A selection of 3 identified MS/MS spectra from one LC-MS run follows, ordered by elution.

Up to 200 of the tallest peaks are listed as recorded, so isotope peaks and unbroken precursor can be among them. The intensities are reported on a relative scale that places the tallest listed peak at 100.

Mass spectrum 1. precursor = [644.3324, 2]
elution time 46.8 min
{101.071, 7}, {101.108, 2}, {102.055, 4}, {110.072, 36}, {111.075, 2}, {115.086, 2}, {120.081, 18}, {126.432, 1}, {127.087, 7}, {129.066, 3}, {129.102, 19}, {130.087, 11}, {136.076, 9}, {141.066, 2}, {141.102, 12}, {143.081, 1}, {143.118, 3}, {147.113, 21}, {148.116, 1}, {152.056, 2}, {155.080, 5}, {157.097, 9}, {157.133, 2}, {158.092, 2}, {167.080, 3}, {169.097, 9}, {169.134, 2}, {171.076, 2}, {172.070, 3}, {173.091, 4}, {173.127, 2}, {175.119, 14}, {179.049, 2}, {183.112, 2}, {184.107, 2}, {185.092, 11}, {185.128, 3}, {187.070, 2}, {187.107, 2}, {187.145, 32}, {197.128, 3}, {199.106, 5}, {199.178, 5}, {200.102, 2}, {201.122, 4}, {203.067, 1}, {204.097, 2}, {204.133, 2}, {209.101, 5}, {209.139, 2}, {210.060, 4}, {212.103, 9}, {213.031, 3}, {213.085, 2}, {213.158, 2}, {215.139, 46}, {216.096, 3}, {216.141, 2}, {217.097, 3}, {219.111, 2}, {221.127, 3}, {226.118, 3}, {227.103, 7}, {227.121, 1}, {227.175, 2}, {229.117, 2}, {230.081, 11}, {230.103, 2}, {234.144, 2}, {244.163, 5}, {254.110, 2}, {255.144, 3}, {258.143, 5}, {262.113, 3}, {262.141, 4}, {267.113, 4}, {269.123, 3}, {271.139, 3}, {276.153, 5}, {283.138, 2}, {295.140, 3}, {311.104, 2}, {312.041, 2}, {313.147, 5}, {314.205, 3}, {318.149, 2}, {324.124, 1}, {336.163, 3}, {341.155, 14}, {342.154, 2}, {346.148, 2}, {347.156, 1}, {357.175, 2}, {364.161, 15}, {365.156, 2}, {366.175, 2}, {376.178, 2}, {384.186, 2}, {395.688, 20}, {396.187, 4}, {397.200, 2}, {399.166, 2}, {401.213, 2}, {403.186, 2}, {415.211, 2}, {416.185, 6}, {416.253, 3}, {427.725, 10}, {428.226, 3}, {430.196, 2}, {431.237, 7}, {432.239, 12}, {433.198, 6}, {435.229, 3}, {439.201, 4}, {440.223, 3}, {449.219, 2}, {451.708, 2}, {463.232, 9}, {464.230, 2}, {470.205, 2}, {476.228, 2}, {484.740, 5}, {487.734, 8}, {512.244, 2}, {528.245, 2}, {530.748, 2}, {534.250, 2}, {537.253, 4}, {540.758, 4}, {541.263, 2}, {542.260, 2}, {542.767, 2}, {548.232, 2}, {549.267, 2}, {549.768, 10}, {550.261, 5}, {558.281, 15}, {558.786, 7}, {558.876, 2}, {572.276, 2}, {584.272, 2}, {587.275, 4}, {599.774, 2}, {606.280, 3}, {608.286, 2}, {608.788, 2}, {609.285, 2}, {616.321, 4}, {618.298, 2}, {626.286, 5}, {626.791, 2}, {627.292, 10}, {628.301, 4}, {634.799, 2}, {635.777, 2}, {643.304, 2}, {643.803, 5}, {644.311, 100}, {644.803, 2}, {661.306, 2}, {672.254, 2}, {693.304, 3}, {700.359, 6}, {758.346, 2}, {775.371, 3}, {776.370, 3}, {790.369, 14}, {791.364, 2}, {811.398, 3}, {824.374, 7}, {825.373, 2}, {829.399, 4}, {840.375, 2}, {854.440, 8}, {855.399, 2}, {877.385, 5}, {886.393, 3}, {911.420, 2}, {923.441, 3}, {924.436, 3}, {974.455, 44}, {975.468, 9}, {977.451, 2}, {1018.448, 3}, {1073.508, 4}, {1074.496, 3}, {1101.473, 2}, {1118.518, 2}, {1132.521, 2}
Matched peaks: 101.071 = immonium Q, 102.055 = immonium E, 158.092 = y1-NH3, 175.119 = y1, 187.145 = a2, 197.128 = b2-H2O, 215.139 = b2, 216.141 = b2 M+1, 314.205 = b3, 347.156 = y6++, 395.688 = y7++, 396.187 = y7++ M+1, 430.196 = y8-H2O++, 439.201 = y8++, 487.734 = y9++, 537.253 = y10++, 606.280 = y5, 693.304 = y6, 790.369 = y7, 877.385 = y8, 974.455 = y9, 1073.508 = y10
Possible peptides:
- TIVPSPSSQSER: 99%

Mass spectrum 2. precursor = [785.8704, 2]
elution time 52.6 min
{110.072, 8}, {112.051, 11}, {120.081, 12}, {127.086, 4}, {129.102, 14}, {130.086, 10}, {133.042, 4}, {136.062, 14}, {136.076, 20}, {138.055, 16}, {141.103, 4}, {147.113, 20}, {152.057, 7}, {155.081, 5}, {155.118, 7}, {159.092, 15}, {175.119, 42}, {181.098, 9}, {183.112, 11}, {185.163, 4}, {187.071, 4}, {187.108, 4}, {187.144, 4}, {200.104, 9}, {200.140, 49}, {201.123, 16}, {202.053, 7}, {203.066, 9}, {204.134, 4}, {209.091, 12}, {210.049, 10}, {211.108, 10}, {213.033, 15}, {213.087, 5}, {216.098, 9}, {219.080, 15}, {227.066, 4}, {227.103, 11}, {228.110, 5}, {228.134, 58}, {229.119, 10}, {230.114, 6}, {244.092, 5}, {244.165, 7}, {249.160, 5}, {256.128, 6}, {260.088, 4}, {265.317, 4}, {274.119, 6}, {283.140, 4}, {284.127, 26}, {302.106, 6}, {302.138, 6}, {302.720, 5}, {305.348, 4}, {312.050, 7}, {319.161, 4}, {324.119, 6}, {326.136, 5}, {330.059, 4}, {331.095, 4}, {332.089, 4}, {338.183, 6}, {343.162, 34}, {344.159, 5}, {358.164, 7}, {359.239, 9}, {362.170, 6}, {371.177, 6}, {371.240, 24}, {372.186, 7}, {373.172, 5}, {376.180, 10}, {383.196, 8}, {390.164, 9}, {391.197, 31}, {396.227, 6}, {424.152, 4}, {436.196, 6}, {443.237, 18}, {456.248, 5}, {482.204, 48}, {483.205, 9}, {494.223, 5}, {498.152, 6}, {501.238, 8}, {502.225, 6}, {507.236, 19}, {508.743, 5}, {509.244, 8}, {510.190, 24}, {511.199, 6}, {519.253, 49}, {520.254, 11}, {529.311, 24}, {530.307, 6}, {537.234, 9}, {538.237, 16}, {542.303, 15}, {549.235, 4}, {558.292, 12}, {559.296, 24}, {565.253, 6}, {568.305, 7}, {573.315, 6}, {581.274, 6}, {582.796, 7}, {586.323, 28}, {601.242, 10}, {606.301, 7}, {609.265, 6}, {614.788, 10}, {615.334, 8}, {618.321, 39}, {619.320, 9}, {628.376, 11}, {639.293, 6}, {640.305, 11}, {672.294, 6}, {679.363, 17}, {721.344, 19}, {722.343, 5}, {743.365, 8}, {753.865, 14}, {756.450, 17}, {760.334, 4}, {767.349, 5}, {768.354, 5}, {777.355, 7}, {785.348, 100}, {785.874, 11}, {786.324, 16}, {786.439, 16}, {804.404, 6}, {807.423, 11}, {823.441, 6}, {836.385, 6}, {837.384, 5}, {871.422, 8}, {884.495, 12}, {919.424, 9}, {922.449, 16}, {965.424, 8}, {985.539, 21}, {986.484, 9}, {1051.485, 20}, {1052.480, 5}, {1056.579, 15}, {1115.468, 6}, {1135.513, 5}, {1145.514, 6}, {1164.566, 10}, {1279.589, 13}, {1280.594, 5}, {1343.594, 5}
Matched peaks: 110.072 = immonium H, 175.119 = y1, 200.140 = a2, 211.108 = b2-NH3, 228.134 = b2, 326.136 = b3-NH3, 343.162 = b3, 372.186 = y6++, 436.196 = y3, 443.237 = y4-CH4SO, 456.248 = b4, 507.236 = y4, 542.303 = y5-CH4SO, 549.235 = y9-H2O++, 582.796 = y10-CH4SO++, 606.301 = y5, 614.788 = y10++, 640.305 = y11-CH4SO++, 672.294 = y11++, 679.363 = y6-CH4SO, 743.365 = y6, 753.865 = parent-CH4SO++, 777.355 = parent-NH3++, 807.423 = y7-CH4SO, 871.422 = y7, 922.449 = y8-CH4SO, 965.424 = b8, 1051.485 = y9-CH4SO, 1052.480 = y9-CH4SO M+1, 1115.468 = y9, 1343.594 = y11
Possible peptides:
- NLDIEDQHVANM[Oxidation]R: 99%

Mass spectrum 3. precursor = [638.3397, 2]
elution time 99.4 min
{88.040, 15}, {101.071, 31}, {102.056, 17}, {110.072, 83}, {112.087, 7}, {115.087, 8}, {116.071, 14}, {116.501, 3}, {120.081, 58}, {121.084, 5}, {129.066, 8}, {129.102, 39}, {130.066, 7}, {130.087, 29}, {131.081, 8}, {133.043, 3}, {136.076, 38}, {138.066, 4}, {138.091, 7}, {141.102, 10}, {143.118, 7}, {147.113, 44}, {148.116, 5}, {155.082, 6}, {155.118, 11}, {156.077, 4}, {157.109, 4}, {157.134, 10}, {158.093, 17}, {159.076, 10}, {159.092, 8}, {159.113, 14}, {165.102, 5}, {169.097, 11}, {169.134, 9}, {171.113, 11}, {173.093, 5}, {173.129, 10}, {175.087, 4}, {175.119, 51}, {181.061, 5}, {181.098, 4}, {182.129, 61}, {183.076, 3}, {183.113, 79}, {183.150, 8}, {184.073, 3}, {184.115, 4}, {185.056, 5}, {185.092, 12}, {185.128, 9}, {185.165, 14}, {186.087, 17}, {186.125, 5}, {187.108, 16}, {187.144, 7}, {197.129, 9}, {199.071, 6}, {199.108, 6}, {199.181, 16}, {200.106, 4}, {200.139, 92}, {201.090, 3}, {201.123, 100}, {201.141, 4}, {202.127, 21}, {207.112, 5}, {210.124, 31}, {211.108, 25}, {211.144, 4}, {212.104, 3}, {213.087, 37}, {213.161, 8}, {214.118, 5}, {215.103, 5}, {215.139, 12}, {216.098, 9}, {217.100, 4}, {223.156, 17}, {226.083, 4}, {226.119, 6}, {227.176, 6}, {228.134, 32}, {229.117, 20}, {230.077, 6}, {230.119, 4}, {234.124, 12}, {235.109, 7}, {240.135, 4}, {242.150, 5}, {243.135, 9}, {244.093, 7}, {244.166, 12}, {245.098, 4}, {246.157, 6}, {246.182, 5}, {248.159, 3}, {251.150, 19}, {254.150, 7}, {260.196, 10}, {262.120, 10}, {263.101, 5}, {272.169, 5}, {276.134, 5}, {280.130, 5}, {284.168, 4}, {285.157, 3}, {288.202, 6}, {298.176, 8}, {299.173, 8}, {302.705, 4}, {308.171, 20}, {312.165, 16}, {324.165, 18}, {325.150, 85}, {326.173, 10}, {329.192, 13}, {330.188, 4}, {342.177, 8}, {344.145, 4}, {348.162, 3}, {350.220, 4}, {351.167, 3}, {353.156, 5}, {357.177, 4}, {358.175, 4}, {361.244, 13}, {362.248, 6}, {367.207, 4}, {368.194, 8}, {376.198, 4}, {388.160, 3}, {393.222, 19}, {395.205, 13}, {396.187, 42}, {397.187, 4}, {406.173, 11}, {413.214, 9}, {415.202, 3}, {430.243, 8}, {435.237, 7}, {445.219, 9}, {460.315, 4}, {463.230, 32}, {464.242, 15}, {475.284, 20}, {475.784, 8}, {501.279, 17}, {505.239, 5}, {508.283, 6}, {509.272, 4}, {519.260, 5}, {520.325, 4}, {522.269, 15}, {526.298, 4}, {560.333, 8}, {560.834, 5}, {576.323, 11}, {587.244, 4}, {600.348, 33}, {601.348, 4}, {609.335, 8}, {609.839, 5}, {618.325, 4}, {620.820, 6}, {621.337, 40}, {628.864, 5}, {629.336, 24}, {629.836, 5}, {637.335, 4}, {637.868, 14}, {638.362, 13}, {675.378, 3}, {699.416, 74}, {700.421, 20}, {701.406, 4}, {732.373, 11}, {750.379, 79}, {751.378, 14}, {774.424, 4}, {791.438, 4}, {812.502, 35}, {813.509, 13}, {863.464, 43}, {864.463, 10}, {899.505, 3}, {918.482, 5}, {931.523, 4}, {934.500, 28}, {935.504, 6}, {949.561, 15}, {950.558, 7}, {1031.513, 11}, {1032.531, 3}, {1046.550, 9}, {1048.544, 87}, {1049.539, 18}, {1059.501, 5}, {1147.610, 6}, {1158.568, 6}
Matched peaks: 101.071 = a1, 102.056 = immonium E, 112.087 = immonium R-NH3, 120.081 = immonium F, 121.084 = immonium F M+1, 157.109 = y1-H2O, 158.093 = y1-NH3, 175.119 = y1, 200.139 = a2, 201.141 = a2 M+1, 210.124 = b2-H2O, 211.108 = b2-NH3, 228.134 = b2, 246.157 = y2, 285.157 = int VNA, 299.173 = int NAI, 324.165 = b3-H2O, 325.150 = b3-NH3, 342.177 = b3, 376.198 = y3-NH3, 393.222 = y3, 395.205 = b4-H2O, 396.187 = b4-NH3, 397.187 = b4-NH3 M+1, 413.214 = b4, 505.239 = y4-NH3, 508.283 = b5-H2O, 509.272 = b5-NH3, 522.269 = y4, 526.298 = b5, 621.337 = y5, 629.336 = parent-H2O++, 629.836 = parent-H2O++ M+1, 732.373 = y6-H2O, 750.379 = y6, 751.378 = y6 M+1, 863.464 = y7, 864.463 = y7 M+1, 934.500 = y8, 935.504 = y8 M+1, 1031.513 = y9-NH3, 1048.544 = y9, 1049.539 = y9 M+1, 1147.610 = y10
Possible peptides:
- QVNAIEVEFAR: 99%

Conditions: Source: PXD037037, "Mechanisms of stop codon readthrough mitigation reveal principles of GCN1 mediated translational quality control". Species in the dataset: Caenorhabditis elegans and Homo sapiens. Digest: trypsin. Fragmentation: HCD; instrument: Q Exactive HF.